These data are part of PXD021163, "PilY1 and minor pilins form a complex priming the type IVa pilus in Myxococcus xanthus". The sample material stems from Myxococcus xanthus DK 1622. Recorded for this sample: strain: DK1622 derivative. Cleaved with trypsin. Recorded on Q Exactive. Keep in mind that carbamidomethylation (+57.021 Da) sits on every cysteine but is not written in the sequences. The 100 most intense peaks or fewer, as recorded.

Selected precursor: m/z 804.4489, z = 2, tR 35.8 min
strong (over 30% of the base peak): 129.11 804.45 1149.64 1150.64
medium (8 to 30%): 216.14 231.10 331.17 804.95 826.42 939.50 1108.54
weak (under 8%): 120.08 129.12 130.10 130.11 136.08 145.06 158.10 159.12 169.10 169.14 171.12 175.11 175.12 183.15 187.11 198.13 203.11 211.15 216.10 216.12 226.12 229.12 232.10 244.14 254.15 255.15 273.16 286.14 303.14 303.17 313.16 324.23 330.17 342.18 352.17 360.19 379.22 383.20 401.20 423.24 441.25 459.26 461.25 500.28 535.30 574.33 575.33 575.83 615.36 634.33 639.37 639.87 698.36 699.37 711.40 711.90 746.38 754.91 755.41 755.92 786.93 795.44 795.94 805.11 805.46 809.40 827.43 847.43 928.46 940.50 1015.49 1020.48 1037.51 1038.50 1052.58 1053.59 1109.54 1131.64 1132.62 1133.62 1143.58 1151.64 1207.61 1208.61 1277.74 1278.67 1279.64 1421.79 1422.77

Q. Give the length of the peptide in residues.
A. 15 amino acid residues.

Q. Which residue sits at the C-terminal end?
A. R (arginine).

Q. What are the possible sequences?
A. VSGSKPLLQYGVGFR
Assignment confidence: 99%
Other contenders: nothing close

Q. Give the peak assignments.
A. y(5) = 535.30; y(6) = 698.36; y(7) = 826.42; y(8) = 939.50; y(9) = 1052.58; y(10) = 1149.64; y(10)++ = 575.33; y(11) = 1277.74; y(11)++ = 639.37; y(13) = 1421.79; y(13)++ = 711.40; y(14)++ = 754.91; b(5) = 459.26; y(4)-NH3 = 461.25; y(7)-NH3 = 809.40; y(10)-NH3 = 1132.62; precursor-H2O++ = 795.44; precursor++ = 804.45; int SGSK = 360.19; y(10)++ M+1 = 575.83; y(6) M+1 = 699.37; y(13)++ M+1 = 711.90; y(14)++ M+1 = 755.41; precursor-H2O++ M+1 = 795.94; precursor++ M+1 = 804.95; y(8) M+1 = 940.50; y(9) M+1 = 1053.59; y(10)-NH3 M+1 = 1133.62; y(10) M+1 = 1150.64; y(10) M+2 = 1151.64

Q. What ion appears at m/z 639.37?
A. m/z 639.37 is identified as y(11)++, representing the last 11 residues (KPLLQYGVGFR), charge 2+.

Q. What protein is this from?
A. Outer membrane protein beta-barrel domain-containing protein (MXAN_4686, Q1D3C1), residues 221 to 235.